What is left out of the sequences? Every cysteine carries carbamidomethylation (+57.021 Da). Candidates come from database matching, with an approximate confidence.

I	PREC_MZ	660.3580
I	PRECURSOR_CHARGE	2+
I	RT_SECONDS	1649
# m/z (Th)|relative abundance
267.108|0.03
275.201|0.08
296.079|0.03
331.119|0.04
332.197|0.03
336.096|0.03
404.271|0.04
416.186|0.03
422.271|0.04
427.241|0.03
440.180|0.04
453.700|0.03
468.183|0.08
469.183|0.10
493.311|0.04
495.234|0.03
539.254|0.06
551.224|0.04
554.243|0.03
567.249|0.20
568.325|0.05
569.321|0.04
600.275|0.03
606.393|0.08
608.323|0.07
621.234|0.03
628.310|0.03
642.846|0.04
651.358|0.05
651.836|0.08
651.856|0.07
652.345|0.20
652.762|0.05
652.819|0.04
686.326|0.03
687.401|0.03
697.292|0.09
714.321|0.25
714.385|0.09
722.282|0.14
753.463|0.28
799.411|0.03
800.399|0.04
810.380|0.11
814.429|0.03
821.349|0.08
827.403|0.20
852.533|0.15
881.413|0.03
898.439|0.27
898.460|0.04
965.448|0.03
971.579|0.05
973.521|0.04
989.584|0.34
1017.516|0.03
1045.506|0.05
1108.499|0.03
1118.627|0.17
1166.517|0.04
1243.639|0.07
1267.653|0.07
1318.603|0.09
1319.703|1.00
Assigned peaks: 267.108 (int. EH) | 331.119 (b_3) | 332.197 (int. FLA) | 422.271 (y_3) | 468.183 (b_4) | 493.311 (y_4) | 539.254 (a_5) | 567.249 (b_5) | 606.393 (y_5) | 651.358 (precursor-18^2+) | 651.856 (precursor-18^2+ iso1) | 686.326 (a_6) | 697.292 (b_6-17) | 714.321 (b_6) | 753.463 (y_6) | 799.411 (a_7) | 810.380 (b_7-17) | 827.403 (b_7) | 852.533 (y_7) | 881.413 (b_8-17) | 898.439 (b_8) | 989.584 (y_8) | 1017.516 (a_9) | 1045.506 (b_9) | 1118.627 (y_9) | 1319.703 (precursor)
Putative peptide: NSEHVFLAFKK (99%)
Formula: C62H94N16O16 | Monoisotopic mass: 1318.7034 Da | Backbone bonds with an ion: 8 of 10 | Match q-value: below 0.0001

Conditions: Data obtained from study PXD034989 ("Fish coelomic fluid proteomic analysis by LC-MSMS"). Proteolysis was carried out with trypsin. MS used: timsTOF Pro.